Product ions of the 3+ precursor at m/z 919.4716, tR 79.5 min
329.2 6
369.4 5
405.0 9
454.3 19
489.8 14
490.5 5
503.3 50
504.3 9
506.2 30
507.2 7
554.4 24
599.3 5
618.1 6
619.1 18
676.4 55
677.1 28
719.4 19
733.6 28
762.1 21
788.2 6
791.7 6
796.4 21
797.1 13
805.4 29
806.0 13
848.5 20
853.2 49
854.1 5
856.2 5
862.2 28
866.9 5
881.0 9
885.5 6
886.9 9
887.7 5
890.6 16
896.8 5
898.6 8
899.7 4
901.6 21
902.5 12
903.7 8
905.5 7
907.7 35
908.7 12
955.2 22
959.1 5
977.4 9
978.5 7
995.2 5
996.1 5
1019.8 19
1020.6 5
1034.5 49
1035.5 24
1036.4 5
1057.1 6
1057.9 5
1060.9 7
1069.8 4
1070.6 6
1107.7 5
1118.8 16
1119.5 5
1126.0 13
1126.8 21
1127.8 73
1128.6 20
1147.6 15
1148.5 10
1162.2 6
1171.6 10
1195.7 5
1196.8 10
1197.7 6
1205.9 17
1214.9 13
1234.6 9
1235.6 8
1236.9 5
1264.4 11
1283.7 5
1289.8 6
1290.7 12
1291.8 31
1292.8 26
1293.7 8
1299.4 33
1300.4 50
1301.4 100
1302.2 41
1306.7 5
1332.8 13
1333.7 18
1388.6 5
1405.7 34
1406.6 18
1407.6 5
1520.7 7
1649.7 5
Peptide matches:
- [TMTpro]-K[TMTpro]AVAEEDNGSIGEETDSSPGR (high, 99%)
Modified residues: a TMTpro tag on the N-terminus and a TMTpro tag on K1; Elemental formula: C101[13C]14H188N28[15N]4O45; Theoretical neutral mass: 2755.3757 Da; Mass error: +6.2 ppm; Intensity explained: 56%; Bonds covered: 17 of 20; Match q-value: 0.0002; Protein: Stromal interaction molecule 1 (STIM1, Q13586); Position in protein: 651-671; Observed mass: 2755.393 Da
Ion assignments: 329.2 [y3] | 503.3 [y5] | 719.4 [y7] | 848.5 [y8] | 977.4 [y9] | 1034.5 [y10] | 1147.6 [y11] | 1234.6 [y12] | 1405.7 [y14] | 1520.7 [y15] | 1649.7 [y16] | 369.4 [b1 2+] | 405.0 [b2 2+] | 907.7 [b3] | 454.3 [b3 2+] | 1107.7 [b5] | 554.4 [b5 2+] | 619.1 [b6 2+] | 676.4 [b7 2+] | 733.6 [b8 2+] | 762.1 [b9 2+] | 805.4 [b10 2+] | 862.2 [b11 2+] | 955.2 [b13 2+] | 1019.8 [b14 2+] | 1127.8 [b16 2+] | 1171.6 [b17 2+] | 1214.9 [b18 2+] | 1291.8 [b20 2+] | 1388.6 [y14-NH3] | 881.0 [y17-H2O 2+] | 791.7 [b2-NH3] | 1333.7 [b7-H2O] | 853.2 [b11-H2O 2+] | 1118.8 [b16-H2O 2+] | 1162.2 [b17-H2O 2+] | 1205.9 [b18-H2O 2+] | 890.6 [b12 2+ or b3-NH3] | 504.3 [y5 isotope] | 908.7 [b3 isotope] | 978.5 [y9 isotope] | 1035.5 [y10 isotope] | 1148.5 [y11 isotope] | 1235.6 [y12 isotope] | 1406.6 [y14 isotope]

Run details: The sample analysed here came from Homo sapiens. Proteins were proteolysed with trypsin. How were the spectra acquired? On Orbitrap Fusion, using CID. Fragments were measured at unit resolution, so match them within 0.5 m/z.